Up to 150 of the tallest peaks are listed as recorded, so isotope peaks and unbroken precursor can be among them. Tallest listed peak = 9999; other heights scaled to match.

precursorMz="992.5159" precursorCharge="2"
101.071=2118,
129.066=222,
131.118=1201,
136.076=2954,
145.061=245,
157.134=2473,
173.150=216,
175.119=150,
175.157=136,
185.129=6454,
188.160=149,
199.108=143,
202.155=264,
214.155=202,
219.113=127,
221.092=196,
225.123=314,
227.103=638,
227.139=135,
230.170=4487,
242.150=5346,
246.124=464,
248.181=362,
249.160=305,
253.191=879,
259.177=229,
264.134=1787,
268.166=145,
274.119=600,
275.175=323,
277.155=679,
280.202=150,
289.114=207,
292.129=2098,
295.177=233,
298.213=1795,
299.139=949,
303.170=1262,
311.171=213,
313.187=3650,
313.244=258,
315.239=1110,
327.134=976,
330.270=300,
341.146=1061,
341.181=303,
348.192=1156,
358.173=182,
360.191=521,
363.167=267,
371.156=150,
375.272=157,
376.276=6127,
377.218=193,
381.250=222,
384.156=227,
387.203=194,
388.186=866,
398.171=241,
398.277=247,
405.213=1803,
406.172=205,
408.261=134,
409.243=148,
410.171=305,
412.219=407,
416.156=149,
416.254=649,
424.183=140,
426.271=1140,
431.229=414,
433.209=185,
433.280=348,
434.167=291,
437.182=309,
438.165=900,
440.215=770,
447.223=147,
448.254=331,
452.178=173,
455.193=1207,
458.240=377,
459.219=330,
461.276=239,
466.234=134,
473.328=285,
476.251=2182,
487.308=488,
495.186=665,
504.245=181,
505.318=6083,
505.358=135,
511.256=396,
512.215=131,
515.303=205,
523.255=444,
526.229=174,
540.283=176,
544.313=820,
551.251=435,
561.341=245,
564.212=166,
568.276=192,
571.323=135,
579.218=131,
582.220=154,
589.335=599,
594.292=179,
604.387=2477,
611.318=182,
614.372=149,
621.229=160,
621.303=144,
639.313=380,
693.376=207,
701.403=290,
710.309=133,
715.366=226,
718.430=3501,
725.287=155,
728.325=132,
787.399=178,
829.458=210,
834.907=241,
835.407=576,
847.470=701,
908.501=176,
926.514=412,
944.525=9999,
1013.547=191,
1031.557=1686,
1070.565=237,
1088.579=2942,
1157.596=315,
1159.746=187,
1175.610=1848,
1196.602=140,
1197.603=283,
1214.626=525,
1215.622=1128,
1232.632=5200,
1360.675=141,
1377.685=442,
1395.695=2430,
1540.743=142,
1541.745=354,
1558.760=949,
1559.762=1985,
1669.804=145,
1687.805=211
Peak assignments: 944.525 y6+, 185.129 b2+, 376.276 y1+, 505.318 y2+, 242.150 internal IQ, 1232.632 y10+, 230.170 intact tag, 313.187 internal AIQ, 718.430 y4+, 136.076 imm Y, 1088.579 y8+, 604.387 y3+, 157.134 a2+, 1395.695 y11+, 476.251 internal AIQY, 101.071 imm Q, 292.129 internal QY, 1175.610 y9+, 405.213 internal IQY, 298.213 b3+, 264.134 internal QY-CO, 1031.557 y7+, 455.193 internal QYY, 426.271 b4+, 341.146 internal PEN, 327.134 internal YY, 299.139 internal YY-CO, 1558.760 y12+, 440.215 internal PENV, 847.470 y5+, 227.103 internal PE, 589.335 b5+, 1214.626 y10-H2O+, 487.308 y2-H2O+, 1377.685 y11-H2O+, 926.514 y6-H2O+, 1541.745 y12-NH3+, 1157.596 y9-H2O+, 701.403 y4-NH3+, 398.277 a4+, 145.061 internal GS, 561.341 a5+, 834.907 y13-H2O++, 1070.565 y8-H2O+, 384.156 internal YYG, 829.458 y5-H2O+, 289.114 internal GSGS, 214.155 internal IQ-CO, 221.092 internal YG, 568.276 internal IQYY, 1013.547 y7-H2O+, 280.202 b3-H2O+, 371.156 internal GSPE, 409.243 b4-NH3+, 1669.804 y13-NH3+, 199.108 internal PE-CO, 1540.743 y12-H2O+, 571.323 b5-H2O+, 408.261 b4-H2O+, 512.215 internal QYYG
Rank 1: IAIQYYGSGSPENVEK[TMT6plex] (99%)
Mods: a TMT 6/10/11-plex tag on K16; Elemental formula: C86[13C]4H139N20[15N]O29; Calculated mass: 1983.0152 Da; Matched intensity: 75%; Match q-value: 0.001; Precursor neutral mass: 1983.017 Da; Stretches of unproven order: I1-A2

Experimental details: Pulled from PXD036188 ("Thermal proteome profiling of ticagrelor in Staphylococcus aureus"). The biological material was derived from Staphylococcus aureus. The sample: tmt mix: ticagrelor doses and temperatures (2D thermal proteome profiling). The protein sample was treated with trypsin for digestion. Analysis was carried out on Q Exactive.